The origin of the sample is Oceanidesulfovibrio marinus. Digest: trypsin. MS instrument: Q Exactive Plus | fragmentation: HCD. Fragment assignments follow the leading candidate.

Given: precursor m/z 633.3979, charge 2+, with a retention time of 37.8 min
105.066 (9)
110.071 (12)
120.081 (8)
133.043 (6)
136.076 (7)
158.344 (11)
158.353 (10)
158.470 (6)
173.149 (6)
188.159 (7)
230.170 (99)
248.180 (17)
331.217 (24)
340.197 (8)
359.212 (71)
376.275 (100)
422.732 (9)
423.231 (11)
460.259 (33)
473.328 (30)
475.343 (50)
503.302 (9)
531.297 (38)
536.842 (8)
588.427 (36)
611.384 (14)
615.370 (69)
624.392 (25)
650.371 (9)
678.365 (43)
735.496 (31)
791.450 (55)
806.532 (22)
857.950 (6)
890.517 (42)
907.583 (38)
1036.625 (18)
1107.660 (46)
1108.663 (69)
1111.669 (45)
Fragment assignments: 376.275 [y1]; 230.170 [cleaved tag]; 359.212 [b1]; 791.450 [b5]; 475.343 [y2]; 678.365 [b4]; 890.517 [b6]; 531.297 [b3]; 907.583 [y6]; 588.427 [y3]; 460.259 [b2]; 735.496 [y4]; 624.392 [prec-H2O++]; 331.217 [a1]; 806.532 [y5]; 650.371 [a4]; 503.302 [a3]; 120.081 [imm. F]
ID: [TMT6plex]-ETAFLVK[TMT6plex]
Probability: 99%
Competing matches: -
Chemical formula: C54[13C]8H102N10[15N]2O15
Monoisotopic mass: 1264.7797 Da
Matched intensity: 63%
Cleavages seen: 6 of 6
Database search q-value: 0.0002
Protein: Histidine kinase (DQK91_03075, A0A6P1ZKP8)
Protein positions: 91-97
Species: Oceanidesulfovibrio marinus
Measured neutral mass: 1264.781 Da
Order not fixed by the main ion series: none